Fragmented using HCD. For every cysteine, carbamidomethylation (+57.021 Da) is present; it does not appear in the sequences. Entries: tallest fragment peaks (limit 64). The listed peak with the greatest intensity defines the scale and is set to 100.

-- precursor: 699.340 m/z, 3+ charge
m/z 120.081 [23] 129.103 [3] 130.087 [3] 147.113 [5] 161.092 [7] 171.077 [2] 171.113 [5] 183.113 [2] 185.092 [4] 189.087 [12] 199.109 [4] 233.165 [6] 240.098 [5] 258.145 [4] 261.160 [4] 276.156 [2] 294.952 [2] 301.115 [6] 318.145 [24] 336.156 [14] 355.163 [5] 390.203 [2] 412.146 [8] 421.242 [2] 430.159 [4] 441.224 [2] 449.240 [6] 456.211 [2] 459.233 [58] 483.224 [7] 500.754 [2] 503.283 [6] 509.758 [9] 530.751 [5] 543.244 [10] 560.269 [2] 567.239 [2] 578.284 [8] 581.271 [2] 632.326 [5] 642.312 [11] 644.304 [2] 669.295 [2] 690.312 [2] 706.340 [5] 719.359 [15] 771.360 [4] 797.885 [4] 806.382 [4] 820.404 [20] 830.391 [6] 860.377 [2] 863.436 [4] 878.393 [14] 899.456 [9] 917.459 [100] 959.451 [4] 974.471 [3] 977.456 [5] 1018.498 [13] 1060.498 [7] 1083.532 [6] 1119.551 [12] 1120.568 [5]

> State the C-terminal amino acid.
Lysine, K.

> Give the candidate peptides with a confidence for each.
TSFLEQGDVTTPTSEQVEK
Match probability: 99%
Next best: none

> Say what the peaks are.
917.46 = y8, 459.23 = y8 2+, 318.15 = b3-H2O, 120.08 = imm(F), 820.40 = y7, 719.36 = y6, 878.39 = b8, 336.16 = b3, 1018.50 = y9, 1119.55 = y10, 189.09 = b2, 642.31 = internal-PTSEQV, 543.24 = internal-PTSEQ, 509.76 = y9 2+, 899.46 = y8-H2O, 578.28 = b5, 161.09 = a2, 1060.50 = b10-H2O, 449.24 = b4, 301.12 = internal-QGD, 233.17 = internal-FL-CO, 503.28 = y4, 171.11 = internal-TP-CO, 706.34 = b6, 147.11 = y1, 632.33 = y5, 977.46 = b9, 430.16 = internal-EQGD, 199.11 = internal-TP, 261.16 = internal-FL, 959.45 = b9-H2O, 258.15 = y2-H2O, 130.09 = y1-NH3, 129.10 = y1-H2O, 390.20 = internal-FLE, 171.08 = b2-H2O, 421.24 = a4, 500.75 = y9-H2O 2+, 276.16 = y2, 860.38 = b8-H2O